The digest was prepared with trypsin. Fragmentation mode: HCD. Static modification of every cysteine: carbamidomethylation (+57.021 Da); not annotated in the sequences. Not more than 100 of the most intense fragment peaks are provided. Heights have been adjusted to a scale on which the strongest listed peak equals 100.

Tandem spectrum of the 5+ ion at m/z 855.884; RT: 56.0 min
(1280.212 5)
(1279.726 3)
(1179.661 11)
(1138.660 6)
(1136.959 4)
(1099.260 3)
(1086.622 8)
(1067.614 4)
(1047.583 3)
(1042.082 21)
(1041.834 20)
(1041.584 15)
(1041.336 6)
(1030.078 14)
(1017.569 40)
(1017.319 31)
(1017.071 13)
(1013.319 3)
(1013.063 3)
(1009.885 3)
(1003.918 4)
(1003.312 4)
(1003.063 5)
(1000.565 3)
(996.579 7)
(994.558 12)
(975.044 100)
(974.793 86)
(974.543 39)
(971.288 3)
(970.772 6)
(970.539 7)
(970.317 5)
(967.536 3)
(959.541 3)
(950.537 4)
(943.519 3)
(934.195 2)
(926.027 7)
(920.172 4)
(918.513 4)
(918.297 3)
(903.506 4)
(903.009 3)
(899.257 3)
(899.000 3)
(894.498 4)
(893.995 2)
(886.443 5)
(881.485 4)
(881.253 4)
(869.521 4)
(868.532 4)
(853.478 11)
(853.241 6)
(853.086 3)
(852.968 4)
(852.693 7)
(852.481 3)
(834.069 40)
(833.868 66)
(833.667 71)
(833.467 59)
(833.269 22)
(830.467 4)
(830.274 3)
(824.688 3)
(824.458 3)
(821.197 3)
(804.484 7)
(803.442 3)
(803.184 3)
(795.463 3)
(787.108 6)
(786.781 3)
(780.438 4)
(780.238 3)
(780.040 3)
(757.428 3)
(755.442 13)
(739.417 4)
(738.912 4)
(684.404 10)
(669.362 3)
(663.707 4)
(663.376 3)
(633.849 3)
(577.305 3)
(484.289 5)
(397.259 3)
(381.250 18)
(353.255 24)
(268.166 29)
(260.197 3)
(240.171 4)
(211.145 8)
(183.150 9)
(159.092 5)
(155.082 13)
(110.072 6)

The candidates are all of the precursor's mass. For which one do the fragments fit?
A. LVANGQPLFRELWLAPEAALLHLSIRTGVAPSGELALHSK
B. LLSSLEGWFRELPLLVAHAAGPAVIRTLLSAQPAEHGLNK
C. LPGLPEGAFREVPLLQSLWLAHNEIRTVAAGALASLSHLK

(C)
Number of matched b and y ions: 6 for A, 3 for B and 29 for C.

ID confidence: 99%
Annotation: 833.667 (y39 5+ iso2), 833.868 (y39 5+ iso3), 833.467 (y39 5+ iso1), 268.166 (b3), 353.255 (a4), 833.269 (y39 5+), 381.250 (b4), 1030.078 (y20 2+), 755.442 (y7), 994.558 (y19 2+), 1179.661 (y22 2+), 853.478 (y24 3+), 684.404 (y6), 183.150 (a2), 211.145 (b2), 1086.622 (y21 2+), 996.579 (y10), 804.484 (y16 2+), 926.027 (y18 2+), 110.072 (H immonium), 1138.660 (y12), 159.092 (W immonium), 484.289 (y4), 868.532 (y8), 240.171 (a3), 894.498 (b17-NH3 2+), 903.506 (b17 2+ iso1), 663.707 (y19 3+ iso1), 739.417 (y15-NH3 2+), 950.537 (b18-H2O 2+), 1067.614 (y11), 738.912 (b14 2+), 1003.918 (y28 3+), 633.849 (b12 2+), 824.458 (y23 3+), 903.009 (b17 2+), 959.541 (b18 2+), 1279.726 (y24 2+), 397.259 (y3), 786.781 (y22 3+), 663.376 (y19 3+), 795.463 (b15 2+), 260.197 (y2), 852.481 (parent-NH3 5+), 893.995 (b17-H2O 2+)